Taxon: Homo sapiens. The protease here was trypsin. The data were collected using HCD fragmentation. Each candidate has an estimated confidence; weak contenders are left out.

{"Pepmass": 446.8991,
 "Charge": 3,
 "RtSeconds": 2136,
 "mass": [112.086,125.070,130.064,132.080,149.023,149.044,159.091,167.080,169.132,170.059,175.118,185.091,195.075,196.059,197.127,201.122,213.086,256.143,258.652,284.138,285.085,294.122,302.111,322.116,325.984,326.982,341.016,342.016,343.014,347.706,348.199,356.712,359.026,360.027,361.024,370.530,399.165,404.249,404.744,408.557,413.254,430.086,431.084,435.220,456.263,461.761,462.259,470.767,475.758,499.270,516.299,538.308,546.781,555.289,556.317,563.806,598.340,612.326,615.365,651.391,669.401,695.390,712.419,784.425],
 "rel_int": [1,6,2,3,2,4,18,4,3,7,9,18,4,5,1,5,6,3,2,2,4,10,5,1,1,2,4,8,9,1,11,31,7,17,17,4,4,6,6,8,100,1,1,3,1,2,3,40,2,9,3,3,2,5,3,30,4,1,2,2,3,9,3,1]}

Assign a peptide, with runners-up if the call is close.
1. DPWDLPVGQRR | high

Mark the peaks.
112.086 imm(R-NH3); 159.091 imm(W); 169.132 internal-PV-CO; 175.118 y1; 185.091 a2; 195.075 b2-H2O; 197.127 internal-PV; 213.086 b2; 256.143 internal-PW-CO; 258.652 y4^2; 284.138 internal-PW; 302.111 internal-WD; 348.199 y6-NH3^2; 356.712 y6^2; 399.165 b3; 404.744 y7-NH3^2; 408.557 y10^3; 413.254 y7^2; 461.761 y8-H2O^2; 470.767 y8^2; 499.270 y4-NH3; 516.299 y4; 538.308 internal-PVGQR; 555.289 y9-NH3^2; 563.806 y9^2; 598.340 y5-NH3; 612.326 y10^2; 615.365 y5; 695.390 y6-NH3; 712.419 y6